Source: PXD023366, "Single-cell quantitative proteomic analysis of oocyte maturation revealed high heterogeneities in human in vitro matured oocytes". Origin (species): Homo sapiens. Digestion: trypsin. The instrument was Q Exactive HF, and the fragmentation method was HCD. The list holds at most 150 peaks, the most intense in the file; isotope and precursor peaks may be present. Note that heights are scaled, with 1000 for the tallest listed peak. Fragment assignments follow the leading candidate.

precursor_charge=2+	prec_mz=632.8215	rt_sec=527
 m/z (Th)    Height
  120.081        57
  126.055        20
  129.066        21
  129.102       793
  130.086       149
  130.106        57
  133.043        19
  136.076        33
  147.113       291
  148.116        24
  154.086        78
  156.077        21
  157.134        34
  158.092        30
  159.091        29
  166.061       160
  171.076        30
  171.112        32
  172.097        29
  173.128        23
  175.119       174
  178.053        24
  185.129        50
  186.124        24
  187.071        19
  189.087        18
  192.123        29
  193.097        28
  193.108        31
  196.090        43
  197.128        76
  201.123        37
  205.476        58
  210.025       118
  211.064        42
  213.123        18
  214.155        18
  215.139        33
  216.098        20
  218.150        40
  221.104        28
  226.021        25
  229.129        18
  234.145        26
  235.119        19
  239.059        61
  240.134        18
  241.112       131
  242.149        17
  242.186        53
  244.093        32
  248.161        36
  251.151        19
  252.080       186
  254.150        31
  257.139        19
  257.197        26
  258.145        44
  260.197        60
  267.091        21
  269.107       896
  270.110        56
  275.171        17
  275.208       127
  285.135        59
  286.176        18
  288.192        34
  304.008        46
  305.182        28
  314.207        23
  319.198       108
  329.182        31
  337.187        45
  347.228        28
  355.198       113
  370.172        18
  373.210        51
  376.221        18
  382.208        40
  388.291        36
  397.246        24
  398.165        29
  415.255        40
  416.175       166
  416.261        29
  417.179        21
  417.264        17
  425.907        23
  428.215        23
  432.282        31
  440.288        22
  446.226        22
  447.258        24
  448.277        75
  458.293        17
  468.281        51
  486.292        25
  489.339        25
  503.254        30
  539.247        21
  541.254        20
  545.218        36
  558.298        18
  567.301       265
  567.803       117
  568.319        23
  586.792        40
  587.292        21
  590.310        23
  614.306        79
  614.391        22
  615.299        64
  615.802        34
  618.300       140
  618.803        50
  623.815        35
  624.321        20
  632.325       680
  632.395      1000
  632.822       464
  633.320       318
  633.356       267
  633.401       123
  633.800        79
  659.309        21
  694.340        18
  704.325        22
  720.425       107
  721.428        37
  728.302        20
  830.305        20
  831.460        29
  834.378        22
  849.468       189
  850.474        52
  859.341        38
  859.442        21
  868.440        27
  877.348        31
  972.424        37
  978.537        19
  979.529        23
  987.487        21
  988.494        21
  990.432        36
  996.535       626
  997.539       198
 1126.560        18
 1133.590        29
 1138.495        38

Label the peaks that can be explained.
147.113: y1 +K; 275.208: y2 +K; 388.291: y3 +L; 489.339: y4 +T; 720.425: y7 +SGS; 849.468: y8 +E; 996.535: y9 +F; 1133.590: y10 +H; 567.301: y10++; 269.107: b2 +MH; 416.175: b3 +F; 545.218: b4 +E; 877.348: b8; 990.432: b9 +L; 129.102: y1-H2O; 130.086: y1-NH3; 257.197: y2-H2O; 831.460: y8-H2O; 558.298: y10-H2O++; 398.165: b3-H2O; 859.341: b8-H2O; 972.424: b9-H2O; 241.112: a2; 623.815: precursor-H2O++; 632.822: precursor++; 171.076: int ST-H2O; 189.087: int ST; 197.128: int TL-H2O; 215.139: int TL; 242.186: int LK; 257.139: int HF-CO; 285.135: int HF; 120.081: imm F; 130.106: y1-H2O iso1; 148.116: y1 iso1; 270.110: b2 iso1; 417.179: b3 iso1; 567.803: y10++ iso1; 624.321: precursor-H2O++ iso1; 633.320: precursor++ iso1; 721.428: y7 iso1; 850.474: y8 iso1; 997.539: y9 iso1

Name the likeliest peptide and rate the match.
MHFESGSTLKK 0.99

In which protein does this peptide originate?
Ubiquitin carboxyl-terminal hydrolase isozyme L3 (UCHL3, P15374), residues 111 to 121.

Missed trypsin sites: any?
Yes, 1; the enzyme did not cut after K10.